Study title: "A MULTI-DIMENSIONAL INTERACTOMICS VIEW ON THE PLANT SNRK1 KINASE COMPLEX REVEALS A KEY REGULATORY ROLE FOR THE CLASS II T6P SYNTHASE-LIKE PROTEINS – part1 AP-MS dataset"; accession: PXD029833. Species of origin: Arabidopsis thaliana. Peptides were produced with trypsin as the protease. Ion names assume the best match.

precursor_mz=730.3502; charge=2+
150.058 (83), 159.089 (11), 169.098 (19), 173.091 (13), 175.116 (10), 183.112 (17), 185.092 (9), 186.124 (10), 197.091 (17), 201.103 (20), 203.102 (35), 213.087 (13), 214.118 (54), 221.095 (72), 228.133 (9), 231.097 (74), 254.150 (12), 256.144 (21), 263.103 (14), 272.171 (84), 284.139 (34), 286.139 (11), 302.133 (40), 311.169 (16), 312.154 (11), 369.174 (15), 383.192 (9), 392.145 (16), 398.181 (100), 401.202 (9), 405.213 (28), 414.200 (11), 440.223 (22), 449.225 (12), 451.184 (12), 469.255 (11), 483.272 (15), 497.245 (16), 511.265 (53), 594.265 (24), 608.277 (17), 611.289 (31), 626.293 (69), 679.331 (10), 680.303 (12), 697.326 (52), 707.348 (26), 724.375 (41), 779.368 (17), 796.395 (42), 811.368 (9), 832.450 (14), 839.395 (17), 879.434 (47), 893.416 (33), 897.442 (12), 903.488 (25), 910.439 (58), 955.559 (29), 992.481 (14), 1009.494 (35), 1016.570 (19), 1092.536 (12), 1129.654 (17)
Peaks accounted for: int(NPW) at 398.181; y1+ at 150.058; y2+ at 221.095; int(PWNID) at 626.293; b8+ at 910.439; b2+ at 214.118; int(PWNI) at 511.265; int(PWNIDA) at 697.326; b6+ at 724.375; int(TEA) at 302.133; b9+ at 1009.494; b8-NH3+ at 893.416; b5+ at 611.289; b6-NH3+ at 707.348; b5-NH3+ at 594.265; b7+ at 839.395; b2-NH3+ at 197.091; b4+ at 497.245; b3+ at 311.169; b9-NH3+ at 992.481; b10-H2O+ at 1092.536; y4+ at 451.184; int(DAV) at 286.139; int(NIDA) at 414.200; imm W at 159.089; a4+ at 469.255; a2+ at 186.124; int(AVTE) at 401.202
Proposed sequence: VNPWNIDAVTEAM (99%)
Intensity explained: 55%
Bonds covered: 10 of 12
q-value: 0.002
Source protein: Alpha,alpha-trehalose-phosphate synthase [UDP-forming] 5 (TPS5, O23617)
Position in protein: 494-506
Taxon: Arabidopsis thaliana
Neutral mass: 1458.686 Da
Termini: one end was not made by the enzyme